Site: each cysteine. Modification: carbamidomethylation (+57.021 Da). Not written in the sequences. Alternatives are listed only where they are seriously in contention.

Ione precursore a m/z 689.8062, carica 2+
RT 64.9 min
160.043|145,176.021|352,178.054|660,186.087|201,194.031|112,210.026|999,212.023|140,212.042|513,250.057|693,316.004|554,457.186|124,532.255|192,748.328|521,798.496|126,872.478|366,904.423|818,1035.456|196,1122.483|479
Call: GGAASMGVTDEPMR
Probability correct: 90%
Formula: C54H91N17O21S2 | Monoisotopic mass: 1377.6017 Da | Precursor mass error: -2.8 ppm | Explained intensity: 35% | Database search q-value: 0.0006 | Protein's organism: Arabidopsis thaliana | Measured neutral mass: 1377.598 Da
Interpreted peaks:
904.42: y8
748.33: y6
1122.48: y10
186.09: b3
1035.46: y9
532.26: y4
457.19: b6-H2O

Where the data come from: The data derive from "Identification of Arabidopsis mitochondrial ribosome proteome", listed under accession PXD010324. organism=Arabidopsis thaliana. Experimental condition: material: purified mitochondria from flowers; dose: 100 mM KCl. Digestion was done with trypsin. Measured on Q Exactive.